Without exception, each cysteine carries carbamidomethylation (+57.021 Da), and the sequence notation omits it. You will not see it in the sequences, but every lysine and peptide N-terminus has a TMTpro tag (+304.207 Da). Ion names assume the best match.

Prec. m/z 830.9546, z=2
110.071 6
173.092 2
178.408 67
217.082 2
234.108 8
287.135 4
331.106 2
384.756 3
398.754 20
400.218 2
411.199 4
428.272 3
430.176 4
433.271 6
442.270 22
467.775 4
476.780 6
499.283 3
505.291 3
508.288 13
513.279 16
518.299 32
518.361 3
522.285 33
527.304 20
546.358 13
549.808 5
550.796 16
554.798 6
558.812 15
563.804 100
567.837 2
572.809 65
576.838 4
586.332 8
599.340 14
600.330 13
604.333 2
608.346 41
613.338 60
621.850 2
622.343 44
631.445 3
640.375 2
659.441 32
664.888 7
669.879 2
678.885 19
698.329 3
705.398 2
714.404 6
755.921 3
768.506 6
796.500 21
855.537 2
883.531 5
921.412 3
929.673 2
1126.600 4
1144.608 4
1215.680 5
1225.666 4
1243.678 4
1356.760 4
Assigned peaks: 110.071 immonium H, 173.092 int. AT, 217.082 y(2)-NH3, 234.108 y(2), 287.135 y(3)-H2O, 400.218 y(4)-H2O, 433.271 b(1), 499.283 y(5)-H2O, 513.279 b(6)-H2O++, 518.361 a(2), 522.285 b(6)++, 546.358 b(2), 563.804 b(7)-H2O++, 572.809 b(7)++, 600.330 y(6)-H2O, 613.338 b(8)-H2O++, 622.343 b(8)++, 631.445 a(3), 659.441 b(3), 669.879 b(9)-H2O++, 678.885 b(9)++, 705.398 b(10)-H2O++, 714.404 b(10)++, 755.921 b(11)-H2O++, 768.506 a(4), 796.500 b(4), 855.537 a(5), 883.531 b(5), 1126.600 b(7)-H2O, 1144.608 b(7), 1215.680 a(8), 1225.666 b(8)-H2O, 1243.678 b(8), 1356.760 b(9)
Plausible peptides: {"QLLHSCTVIATN": 0.99}
Modified residues: only the fixed ones | Molecular formula: C65[13C]7H122N18[15N]2O22S | Calculated monoisotopic mass: 1659.8939 Da | Mass error: +0.5 ppm | Bond coverage: 10 of 11 | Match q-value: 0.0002 | Neutral mass: 1659.895 Da

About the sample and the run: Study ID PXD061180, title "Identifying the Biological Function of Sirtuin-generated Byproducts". Taxonomy: Homo sapiens. Sample details: strain: HCT116; material: cell lysate; extract: soluble fraction after 48-58 °C heat gradient; multiplexed treatments: water control, O-acetyl-ADP-ribose, ADP-ribose, nicotinamide, NAD, AMP (1 mM each). Protease: trypsin. Fragmentation by HCD; spectra measured on Orbitrap Fusion Lumos.